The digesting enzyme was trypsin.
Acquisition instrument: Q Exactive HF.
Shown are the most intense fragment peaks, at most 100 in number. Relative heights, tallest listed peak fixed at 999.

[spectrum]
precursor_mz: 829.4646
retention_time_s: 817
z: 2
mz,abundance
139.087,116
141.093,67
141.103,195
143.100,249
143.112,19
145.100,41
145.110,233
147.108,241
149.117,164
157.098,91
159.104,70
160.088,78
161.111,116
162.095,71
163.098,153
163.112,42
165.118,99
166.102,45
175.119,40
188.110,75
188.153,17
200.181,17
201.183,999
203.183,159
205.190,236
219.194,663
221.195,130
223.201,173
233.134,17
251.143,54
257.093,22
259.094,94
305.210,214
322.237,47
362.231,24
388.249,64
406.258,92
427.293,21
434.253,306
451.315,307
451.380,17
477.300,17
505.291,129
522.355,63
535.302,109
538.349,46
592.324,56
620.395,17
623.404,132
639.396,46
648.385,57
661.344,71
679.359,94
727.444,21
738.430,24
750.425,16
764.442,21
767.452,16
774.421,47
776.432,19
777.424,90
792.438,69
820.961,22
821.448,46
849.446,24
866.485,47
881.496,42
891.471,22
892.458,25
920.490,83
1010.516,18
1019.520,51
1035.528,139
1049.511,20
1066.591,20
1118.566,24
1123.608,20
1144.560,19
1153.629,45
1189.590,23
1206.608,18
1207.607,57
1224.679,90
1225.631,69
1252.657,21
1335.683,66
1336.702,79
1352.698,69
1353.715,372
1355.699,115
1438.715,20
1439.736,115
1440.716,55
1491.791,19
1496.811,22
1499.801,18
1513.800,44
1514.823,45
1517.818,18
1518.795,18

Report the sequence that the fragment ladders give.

A neutral mass of 1656.915 Da follows from the precursor at m/z 829.4646 with charge 2+.

y series from the C-terminal end, starting value H2O + H+ (19.018):
y1 451.315: +432.297 = K(+304.21)
y2 522.355: +71.040 = A
y3 623.404: +101.049 = T
y4 738.430: +115.026 = D
y5 866.485: +128.055 = Q
y7 1066.591: +200.106 = a gap that could be L/I + S, or T + V
y8 1153.629: +87.038 = S
y9 1224.679: +71.050 = A
Beyond the last y ion, up to the whole peptide (MH+): 433.24 = E with the terminal +304.21

b-ion series, N-terminus onward, starting at 1.007 (a proton):
b1 434.253: +433.246 = E with the terminal +304.21
b2 505.291: +71.038 = A
b3 592.324: +87.033 = S
b4 679.359: +87.035 = S
b5 792.438: +113.079 = L/I
b6 920.490: +128.052 = Q
b7 1035.528: +115.038 = D
b9 1207.607: +172.079 = a gap that could be A + T
Step from the final b ion to the whole peptide (MH+ - H2O): 432.30 = K(+304.21)

The matched sequence, (itraq8)-EASSIQDTAK(itraq8), has a theoretical mass of 1656.914 Da. The ladders do not distinguish L from I.

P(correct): 99%
Identified fragments: 451.315 [y1] | 434.253 [b1] | 305.210 [cleaved tag] | 1035.528 [b7] | 623.404 [y3] | 505.291 [b2] | 679.359 [b4] | 406.258 [a1] | 1224.679 [y9] | 920.490 [b6] | 661.344 [b4-H2O] | 792.438 [b5] | 522.355 [y2] | 1207.607 [b9] | 592.324 [b3] | 866.485 [y5] | 774.421 [b5-H2O] | 1153.629 [y8] | 738.430 [y4] | 849.446 [y5-NH3] | 1118.566 [b8-H2O] | 1189.590 [b9-H2O] | 820.961 [precursor-NH3++] | 764.442 [a5] | 1066.591 [y7] | 477.300 [a2]